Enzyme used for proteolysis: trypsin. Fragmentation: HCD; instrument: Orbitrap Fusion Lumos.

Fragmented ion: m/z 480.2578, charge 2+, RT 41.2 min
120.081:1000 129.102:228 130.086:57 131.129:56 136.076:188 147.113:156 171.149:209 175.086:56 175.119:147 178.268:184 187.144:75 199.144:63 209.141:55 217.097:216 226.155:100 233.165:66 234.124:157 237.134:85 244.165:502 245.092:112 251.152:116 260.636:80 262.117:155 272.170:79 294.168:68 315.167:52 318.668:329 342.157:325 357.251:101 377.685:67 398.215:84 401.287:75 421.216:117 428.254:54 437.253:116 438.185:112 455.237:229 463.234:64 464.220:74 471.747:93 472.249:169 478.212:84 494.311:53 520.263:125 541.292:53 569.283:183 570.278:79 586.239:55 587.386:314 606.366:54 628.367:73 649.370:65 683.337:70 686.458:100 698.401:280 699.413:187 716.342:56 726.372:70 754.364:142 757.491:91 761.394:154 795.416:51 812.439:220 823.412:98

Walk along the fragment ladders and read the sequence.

Precursor m/z 480.2578, charge 2+, neutral mass 958.501 Da.

y-ion series, C-terminus onward, starting at 19.018 (water plus a proton):
y1 147.113: +128.095 = K
y2 244.165: +97.052 = P
y3 357.251: +113.086 = L/I
y4 494.311: +137.060 = H
y6 698.401: +204.090 = a gap consistent with F + G
y7 812.439: +114.038 = N
From the final y ion to the full peptide (MH+): 147.07 = F

b series read N-terminus first; origin at a proton (1.007):
b2 262.117: +261.110 = a gap consistent with F + N
b? 716.342: +454.225 = a gap, not read here
Subtract the last b ion from the whole peptide (MH+, less water): 225.16 = a gap consistent with K + P

So far the sequence reads FN[204.090 Da]HLPK, with masses in place of the unread parts. Leu and Ile weigh the same, so both are written L.

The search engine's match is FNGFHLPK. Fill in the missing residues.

GF accounts for the 204.090 gap (calc. 204.090).
Total: 958.502 Da calculated, 958.501 Da from the precursor.

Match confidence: very high
What each peak is:
- Imm-F, 120.08
- y1-H2O, 129.10
- y1-NH3, 130.09
- y1, 147.11
- y2-H2O, 226.16
- a2, 234.12
- y2, 244.17
- b2-NH3, 245.09
- b2, 262.12
- int(GFH), 342.16
- y3, 357.25
- y7-NH3 2+, 398.22
- int(GFHL), 455.24
- precursor-NH3 2+, 471.75
- y4, 494.31
- b5-NH3, 586.24
- y6, 698.40
- b6, 716.34
- y7-NH3, 795.42
- y7, 812.44